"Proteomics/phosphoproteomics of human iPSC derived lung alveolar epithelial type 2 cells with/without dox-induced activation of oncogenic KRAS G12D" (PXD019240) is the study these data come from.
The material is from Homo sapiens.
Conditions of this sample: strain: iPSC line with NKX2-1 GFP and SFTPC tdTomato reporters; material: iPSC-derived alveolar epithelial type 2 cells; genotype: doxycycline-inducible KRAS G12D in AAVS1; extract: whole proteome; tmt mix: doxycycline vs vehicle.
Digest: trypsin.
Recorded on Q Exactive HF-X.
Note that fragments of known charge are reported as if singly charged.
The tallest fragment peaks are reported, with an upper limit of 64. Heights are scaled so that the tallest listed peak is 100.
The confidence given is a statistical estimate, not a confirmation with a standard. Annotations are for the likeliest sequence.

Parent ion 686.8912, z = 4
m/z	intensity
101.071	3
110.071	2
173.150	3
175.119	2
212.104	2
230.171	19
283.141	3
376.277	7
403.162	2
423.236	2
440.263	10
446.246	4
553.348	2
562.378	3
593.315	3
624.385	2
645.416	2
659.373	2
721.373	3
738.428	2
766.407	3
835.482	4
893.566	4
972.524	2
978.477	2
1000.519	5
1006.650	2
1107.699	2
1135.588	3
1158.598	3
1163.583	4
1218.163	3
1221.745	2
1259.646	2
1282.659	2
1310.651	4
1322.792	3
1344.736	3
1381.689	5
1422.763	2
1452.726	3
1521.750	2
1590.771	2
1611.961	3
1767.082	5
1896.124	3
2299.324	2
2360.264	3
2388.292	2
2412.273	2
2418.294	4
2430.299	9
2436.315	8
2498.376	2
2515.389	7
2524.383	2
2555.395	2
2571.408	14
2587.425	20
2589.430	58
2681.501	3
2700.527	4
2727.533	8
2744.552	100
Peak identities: y1 (376.277), y3 (893.566), y4 (1006.650), y5 (1107.699), y6 (1221.745), y7 (1322.792), y9 (1767.082), y10 (1896.124), y13 (2299.324), b2 (446.246), b3 (593.315), b4 (721.373), b6 (978.477), b8 (1422.763), precursor (2744.552), Q immonium (101.071), intact tag (230.171)
Possible identities:
#1 (+229.16)-SEFQQESK(+229.16)TNTIC(+57.02)K(+229.16)K(+229.16) (0.90)
Formula: C108[13C]16H206N26[15N]4O36S | Calculated mass: 2743.5350 Da | Matched intensity: 41% | Bonds covered: 11 of 14 | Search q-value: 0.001 | Protein match: Protein FAM76B (FAM76B, Q5HYJ3) | Position in protein: 45-59